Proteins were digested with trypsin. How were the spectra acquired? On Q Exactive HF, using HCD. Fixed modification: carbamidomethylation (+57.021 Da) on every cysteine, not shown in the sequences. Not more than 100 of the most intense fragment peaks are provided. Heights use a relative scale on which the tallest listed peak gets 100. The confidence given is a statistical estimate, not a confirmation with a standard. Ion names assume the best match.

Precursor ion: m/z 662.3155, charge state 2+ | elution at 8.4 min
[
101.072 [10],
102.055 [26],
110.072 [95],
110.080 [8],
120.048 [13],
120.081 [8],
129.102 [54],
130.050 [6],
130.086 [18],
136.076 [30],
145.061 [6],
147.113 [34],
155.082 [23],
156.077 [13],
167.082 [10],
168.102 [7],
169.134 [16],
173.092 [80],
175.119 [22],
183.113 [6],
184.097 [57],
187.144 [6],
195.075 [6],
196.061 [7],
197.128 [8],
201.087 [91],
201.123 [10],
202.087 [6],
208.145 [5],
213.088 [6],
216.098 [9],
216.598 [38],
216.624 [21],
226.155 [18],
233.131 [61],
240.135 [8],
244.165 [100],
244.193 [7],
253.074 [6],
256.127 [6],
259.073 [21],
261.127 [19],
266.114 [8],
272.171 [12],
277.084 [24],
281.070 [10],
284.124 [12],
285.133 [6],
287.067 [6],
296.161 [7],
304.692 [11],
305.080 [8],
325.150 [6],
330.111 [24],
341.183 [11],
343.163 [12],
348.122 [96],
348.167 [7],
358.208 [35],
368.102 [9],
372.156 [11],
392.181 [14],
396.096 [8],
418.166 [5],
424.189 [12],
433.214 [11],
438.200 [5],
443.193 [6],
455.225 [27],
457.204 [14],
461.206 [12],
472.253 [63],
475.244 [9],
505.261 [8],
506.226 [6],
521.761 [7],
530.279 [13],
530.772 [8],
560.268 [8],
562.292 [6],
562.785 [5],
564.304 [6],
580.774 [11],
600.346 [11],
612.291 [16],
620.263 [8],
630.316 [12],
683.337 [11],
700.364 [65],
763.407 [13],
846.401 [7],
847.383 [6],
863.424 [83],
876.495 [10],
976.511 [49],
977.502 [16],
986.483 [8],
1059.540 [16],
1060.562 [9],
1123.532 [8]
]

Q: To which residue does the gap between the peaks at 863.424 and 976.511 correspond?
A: Here the gap is 113.087, a match for leucine or isoleucine (L/I) with its residue mass of 113.084.

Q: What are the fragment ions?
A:
147.113 → y1 +K
244.165 → y2 +P
358.208 → y3 +N
472.253 → y4 +N
700.364 → y5 +K(succ)
863.424 → y6 +Y
976.511 → y7 +L
201.087 → b2 +AE
348.122 → b3 +M(ox)
461.206 → b4 +L
129.102 → y1-H2O
130.086 → y1-NH3
226.155 → y2-H2O
341.183 → y3-NH3
455.225 → y4-NH3
683.337 → y5-NH3
846.401 → y6-NH3
1059.540 → y8-CH4SO
284.124 → b3-CH4SO
330.111 → b3-H2O
443.193 → b4-H2O
560.268 → b5-CH4SO
173.092 → a2
433.214 → a4
630.316 → prec-CH4SO++
233.131 → internal M(ox)L-CO
259.073 → internal EM(ox)-H2O
261.127 → internal M(ox)L
277.084 → internal EM(ox)
343.163 → internal K(succ)N
392.181 → internal YK(succ)
424.189 → internal M(ox)LY
457.204 → internal K(succ)NN
506.226 → internal YK(succ)N
620.263 → internal YK(succ)NN
102.055 → imm. E
136.076 → imm. Y

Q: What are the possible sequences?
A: {"AEM(ox)LYK(succ)NNPK": 0.99}

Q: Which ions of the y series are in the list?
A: y1, y2, y3, y4, y5, y6 and y7.